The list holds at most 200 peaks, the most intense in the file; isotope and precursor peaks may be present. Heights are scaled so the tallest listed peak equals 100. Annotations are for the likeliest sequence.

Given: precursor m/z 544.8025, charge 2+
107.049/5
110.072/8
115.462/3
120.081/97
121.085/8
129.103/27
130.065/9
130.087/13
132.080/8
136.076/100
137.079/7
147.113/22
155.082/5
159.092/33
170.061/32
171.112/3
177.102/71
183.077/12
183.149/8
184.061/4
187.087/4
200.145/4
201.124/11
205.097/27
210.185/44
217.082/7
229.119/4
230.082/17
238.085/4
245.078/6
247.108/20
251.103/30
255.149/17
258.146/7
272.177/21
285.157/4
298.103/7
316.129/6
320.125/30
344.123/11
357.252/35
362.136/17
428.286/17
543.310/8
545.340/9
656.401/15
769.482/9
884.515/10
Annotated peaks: 147.113 [y1 +K], 357.252 [y3 +PI], 428.286 [y4 +A], 656.401 [y6 +LD], 769.482 [y7 +L], 884.515 [y8 +D], 205.097 [b2 +GF], 320.125 [b3 +D], 129.103 [y1-H2O], 130.087 [y1-NH3], 187.087 [b2-H2O], 177.102 [a2], 201.124 [internal DL-CO], 229.119 [internal DL], 120.081 [imm(F)], 121.085 [imm(F) isotope]
Candidate sequences:
* GFDLLDAPIK | 0.99
PTMs: none | Molecular formula: C51H81N11O15 | Matched intensity: 45% | Cleavages seen: 6 of 9 | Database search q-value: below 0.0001 | Organism: Bacillus subtilis | Measured neutral mass: 1087.590 Da | Stretches of unproven order: G1-F2, L5-D6, P8-I9

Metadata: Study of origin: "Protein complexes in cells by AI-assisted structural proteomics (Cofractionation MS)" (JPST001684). Material from Bacillus subtilis subsp. subtilis str. 168 was analysed. Sample conditions: strain: 168. The digestion used trypsin. The measurements were made on Q Exactive.